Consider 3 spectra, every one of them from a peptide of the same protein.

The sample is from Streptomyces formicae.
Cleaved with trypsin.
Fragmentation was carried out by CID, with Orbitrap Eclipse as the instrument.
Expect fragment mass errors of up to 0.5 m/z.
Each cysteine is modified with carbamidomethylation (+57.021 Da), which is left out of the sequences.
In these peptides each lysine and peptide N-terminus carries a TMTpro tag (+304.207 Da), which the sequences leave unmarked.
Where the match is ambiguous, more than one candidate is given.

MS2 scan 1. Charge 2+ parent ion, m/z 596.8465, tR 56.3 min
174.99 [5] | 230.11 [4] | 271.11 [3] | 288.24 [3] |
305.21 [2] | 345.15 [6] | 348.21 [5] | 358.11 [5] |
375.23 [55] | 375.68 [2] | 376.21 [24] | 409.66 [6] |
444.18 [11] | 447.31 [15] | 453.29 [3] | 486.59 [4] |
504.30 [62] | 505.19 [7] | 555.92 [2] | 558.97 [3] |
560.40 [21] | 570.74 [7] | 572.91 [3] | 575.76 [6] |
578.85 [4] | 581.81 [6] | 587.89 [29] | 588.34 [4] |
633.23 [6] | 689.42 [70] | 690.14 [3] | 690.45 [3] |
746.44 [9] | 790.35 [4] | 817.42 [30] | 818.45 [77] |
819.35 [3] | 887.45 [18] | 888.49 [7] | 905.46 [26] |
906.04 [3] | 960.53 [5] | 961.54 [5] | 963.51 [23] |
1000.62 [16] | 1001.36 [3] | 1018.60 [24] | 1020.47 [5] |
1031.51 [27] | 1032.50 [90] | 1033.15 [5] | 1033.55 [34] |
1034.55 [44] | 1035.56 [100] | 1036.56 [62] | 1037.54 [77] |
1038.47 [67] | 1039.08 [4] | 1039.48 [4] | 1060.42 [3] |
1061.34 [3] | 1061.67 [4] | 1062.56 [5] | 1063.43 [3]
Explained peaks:
174.99,y1+ +R
288.24,y2+ +I
375.23,y3+ +S
504.30,y4+ +E
633.23,y5+ +E
746.44,y6+ +L
817.42,y7+ +A
376.21,b1+ +A
447.31,b2+ +A
560.40,b3+ +L
689.42,b4+ +E
818.45,b5+ +E
905.46,b6+ +S
1018.60,b7+ +I
271.11,y2-NH3+
358.11,y3-NH3+
887.45,b6-H2O+
1000.62,b7-H2O+
348.21,a1+
587.89,precursor-H2O++
505.19,y4+ isotope
819.35,b5+ isotope
888.49,b6-H2O+ isotope
Ranking:
  AALEESIR: 99%

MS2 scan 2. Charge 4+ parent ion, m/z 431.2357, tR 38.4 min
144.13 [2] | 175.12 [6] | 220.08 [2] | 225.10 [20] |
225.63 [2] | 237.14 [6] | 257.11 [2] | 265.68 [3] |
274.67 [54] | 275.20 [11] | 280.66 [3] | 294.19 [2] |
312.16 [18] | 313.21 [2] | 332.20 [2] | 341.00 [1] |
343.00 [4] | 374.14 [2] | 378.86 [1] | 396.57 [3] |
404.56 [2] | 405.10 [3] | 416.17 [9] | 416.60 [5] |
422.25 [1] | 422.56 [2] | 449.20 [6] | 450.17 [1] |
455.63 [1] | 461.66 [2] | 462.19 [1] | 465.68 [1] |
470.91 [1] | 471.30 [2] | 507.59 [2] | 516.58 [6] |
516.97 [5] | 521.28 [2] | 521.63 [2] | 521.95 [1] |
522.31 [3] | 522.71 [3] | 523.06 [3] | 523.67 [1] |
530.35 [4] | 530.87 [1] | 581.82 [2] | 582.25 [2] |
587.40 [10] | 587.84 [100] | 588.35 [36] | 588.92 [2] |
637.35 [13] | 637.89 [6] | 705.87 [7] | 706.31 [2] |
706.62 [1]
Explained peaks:
175.12,y1+ +R
312.16,y2+ +H
449.20,y3+ +H
225.10,y3++
274.67,y4++ +V
581.82,y9++
587.84,b7++
637.35,b8++ +V
705.87,b9++ +H
450.17,y3+ isotope
Ranking:
  VRPICEDVHHR: 99%

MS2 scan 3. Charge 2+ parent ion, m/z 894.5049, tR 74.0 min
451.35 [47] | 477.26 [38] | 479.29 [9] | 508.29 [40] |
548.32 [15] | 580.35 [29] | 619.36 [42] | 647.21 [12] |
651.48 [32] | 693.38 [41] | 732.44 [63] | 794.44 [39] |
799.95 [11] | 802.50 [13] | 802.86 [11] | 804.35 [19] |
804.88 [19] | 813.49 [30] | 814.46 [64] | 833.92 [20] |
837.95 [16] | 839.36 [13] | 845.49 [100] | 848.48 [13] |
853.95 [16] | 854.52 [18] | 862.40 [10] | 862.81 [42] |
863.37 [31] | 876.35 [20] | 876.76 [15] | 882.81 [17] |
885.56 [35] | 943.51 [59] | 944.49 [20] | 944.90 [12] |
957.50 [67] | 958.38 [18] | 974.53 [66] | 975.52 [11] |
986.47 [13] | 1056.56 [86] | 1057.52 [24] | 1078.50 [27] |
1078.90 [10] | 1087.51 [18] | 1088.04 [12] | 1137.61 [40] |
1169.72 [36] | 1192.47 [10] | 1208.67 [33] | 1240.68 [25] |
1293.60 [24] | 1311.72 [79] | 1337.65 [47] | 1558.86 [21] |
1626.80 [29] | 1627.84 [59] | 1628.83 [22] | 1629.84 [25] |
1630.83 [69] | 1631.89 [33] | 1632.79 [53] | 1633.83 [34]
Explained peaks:
451.35,y1+ +K
580.35,y2+ +E
651.48,y3+ +A
814.46,y4+ +Y
943.51,y5+ +E
1056.56,y6+ +I
1169.72,y7+ +L
1240.68,y8+ +A
1311.72,y9+ +A
477.26,b2+ +GD
548.32,b3+ +A
619.36,b4+ +A
732.44,b5+ +L
845.49,b6+ +I
974.53,b7+ +E
1137.61,b8+ +Y
1208.67,b9+ +A
1337.65,b10+ +E
885.56,precursor-H2O++
944.49,y5+ isotope
975.52,b7+ isotope
1057.52,y6+ isotope
Ranking:
  GDAALIEYAEK: 99%

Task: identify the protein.
Histidinol dehydrogenase (hisD, A0ABY3WVM9).

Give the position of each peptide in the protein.
VRPICEDVHHR (40-50), GDAALIEYAEK (51-61), AALEESIR (90-97).

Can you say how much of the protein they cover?
Covered: 30 of 445 residues = 7%.